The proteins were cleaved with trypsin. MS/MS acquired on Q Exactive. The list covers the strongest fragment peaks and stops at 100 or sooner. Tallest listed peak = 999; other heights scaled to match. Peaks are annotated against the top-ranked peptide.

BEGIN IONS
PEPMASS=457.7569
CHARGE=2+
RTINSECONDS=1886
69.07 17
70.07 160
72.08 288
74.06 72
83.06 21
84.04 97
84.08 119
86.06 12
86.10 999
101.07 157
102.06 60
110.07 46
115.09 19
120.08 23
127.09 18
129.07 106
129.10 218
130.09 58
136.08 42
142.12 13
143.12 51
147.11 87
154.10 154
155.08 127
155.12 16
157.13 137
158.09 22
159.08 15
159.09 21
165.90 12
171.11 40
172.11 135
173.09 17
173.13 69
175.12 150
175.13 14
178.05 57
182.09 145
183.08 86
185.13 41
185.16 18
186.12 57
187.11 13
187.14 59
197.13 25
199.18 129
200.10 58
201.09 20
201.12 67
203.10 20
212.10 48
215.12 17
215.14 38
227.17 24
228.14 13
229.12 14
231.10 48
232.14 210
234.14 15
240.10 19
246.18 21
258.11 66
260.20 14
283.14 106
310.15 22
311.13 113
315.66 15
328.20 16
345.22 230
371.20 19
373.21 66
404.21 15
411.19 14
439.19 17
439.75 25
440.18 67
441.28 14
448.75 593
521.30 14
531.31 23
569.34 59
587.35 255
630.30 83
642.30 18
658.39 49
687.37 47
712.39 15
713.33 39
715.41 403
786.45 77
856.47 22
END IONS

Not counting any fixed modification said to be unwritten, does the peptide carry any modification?
No, nothing to report.

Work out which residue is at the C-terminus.
Arginine, symbol R.

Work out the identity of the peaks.
immonium E-18 84.04 | immonium L/I 86.10 | a1 101.07 | immonium E 102.06 | internal AG 129.07 | internal LG-28 143.12 | y1-17 158.09 | internal LG 171.11 | a2 172.11 | internal AE-28 173.09 | y1 175.12 | b2-18 182.09 | b2-17 183.08 | internal LL-28 199.18 | b2 200.10 | internal AE 201.09 | y2-17 215.12 | internal LL 227.17 | y2 232.14 | b3-17 240.10 | internal GAE 258.11 | b4-18 310.15 | b4-17 311.13 | y3-17 328.20 | y3 345.22 | b5-18 439.19 | b5-17 440.18 | y4-17 441.28 | precursor-18^2+ 448.75 | y5-18 569.34 | y5 587.35 | y6 658.39 | y7 715.41 | y8 786.45

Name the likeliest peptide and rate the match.
QAGAELLGR 0.99